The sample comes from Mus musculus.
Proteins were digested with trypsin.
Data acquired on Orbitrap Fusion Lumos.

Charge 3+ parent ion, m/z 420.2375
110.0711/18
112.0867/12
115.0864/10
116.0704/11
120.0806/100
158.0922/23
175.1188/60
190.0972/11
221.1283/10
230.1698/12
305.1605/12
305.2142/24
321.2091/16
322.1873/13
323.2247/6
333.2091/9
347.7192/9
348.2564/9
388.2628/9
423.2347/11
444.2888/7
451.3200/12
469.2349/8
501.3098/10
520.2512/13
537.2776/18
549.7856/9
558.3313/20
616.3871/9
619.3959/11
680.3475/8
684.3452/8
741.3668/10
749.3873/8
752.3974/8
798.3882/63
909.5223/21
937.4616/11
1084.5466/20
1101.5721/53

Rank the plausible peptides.
1. (tmtpro)-RGGFNTFR | 0.99

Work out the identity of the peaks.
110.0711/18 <unknown>
112.0867/12 <imm R-NH3>
115.0864/10 <unknown>
116.0704/11 <unknown>
120.0806/100 <imm F>
158.0922/23 <y1-NH3>
175.1188/60 <y1>
190.0972/11 <unknown>
221.1283/10 <unknown>
230.1698/12 <unknown>
305.1605/12 <y2-NH3>
305.2142/24 <tag ion>
321.2091/16 <unknown>
322.1873/13 <y2>
323.2247/6 <unknown>
333.2091/9 <unknown>
347.7192/9 <unknown>
348.2564/9 <unknown>
388.2628/9 <unknown>
423.2347/11 <y3>
444.2888/7 <unknown>
451.3200/12 <unknown>
469.2349/8 <unknown>
501.3098/10 <b2-NH3>
520.2512/13 <y4-NH3>
537.2776/18 <y4>
549.7856/9 <unknown>
558.3313/20 <b3-NH3>
616.3871/9 <unknown>
619.3959/11 <unknown>
680.3475/8 <unknown>
684.3452/8 <y5>
741.3668/10 <y6>
749.3873/8 <unknown>
752.3974/8 <unknown>
798.3882/63 <y7>
909.5223/21 <unknown>
937.4616/11 <unknown>
1084.5466/20 <unknown>
1101.5721/53 <unknown>

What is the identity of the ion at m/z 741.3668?
Assignment for m/z 741.3668: y6, i.e. the last 6 residues (GFNTFR), charge 1+.

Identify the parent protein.
Probable ATP-dependent RNA helicase DDX5 (Ddx5, Q61656), residues 502 to 509.

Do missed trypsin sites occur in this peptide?
Cleavage did not occur after R1; the total is 1.

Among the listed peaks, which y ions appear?
y1, y2, y3, y4, y5, y6 and y7.